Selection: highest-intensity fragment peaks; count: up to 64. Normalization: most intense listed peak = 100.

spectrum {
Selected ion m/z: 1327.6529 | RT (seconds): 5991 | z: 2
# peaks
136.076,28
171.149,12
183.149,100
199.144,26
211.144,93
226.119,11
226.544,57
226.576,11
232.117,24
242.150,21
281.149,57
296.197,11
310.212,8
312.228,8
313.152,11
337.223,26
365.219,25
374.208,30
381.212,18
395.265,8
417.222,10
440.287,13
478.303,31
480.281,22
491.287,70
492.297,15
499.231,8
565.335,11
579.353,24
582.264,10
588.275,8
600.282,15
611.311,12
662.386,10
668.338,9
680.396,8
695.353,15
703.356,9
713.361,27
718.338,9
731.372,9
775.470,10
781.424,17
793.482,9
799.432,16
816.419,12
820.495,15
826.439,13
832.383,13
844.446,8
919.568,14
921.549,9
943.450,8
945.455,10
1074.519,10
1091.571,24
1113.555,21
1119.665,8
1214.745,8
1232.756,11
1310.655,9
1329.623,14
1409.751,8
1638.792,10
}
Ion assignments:
y2 +YV: 281.149
y4 +PI: 491.287
b7: 731.372
b10 +IDD: 1074.519
b4-H2O: 313.152
b5-H2O: 499.231
b6-H2O: 600.282
b7-H2O: 713.361
b8-H2O: 826.439
int. PIY: 374.208
imm(Y): 136.076
Assignment: AGTTWTIIDDFGGLNLGTDSQPIYV
How sure: tentative, 60%
Not ruled out: something unlisted, tentative, 40%
Measured neutral mass: 2653.291 Da

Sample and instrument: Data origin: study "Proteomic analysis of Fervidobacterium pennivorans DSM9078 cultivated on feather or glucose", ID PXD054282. The biological material was derived from Fervidobacterium pennivorans DSM 9078. Digestion was done with trypsin. Acquisition was done on Orbitrap Exploris 480.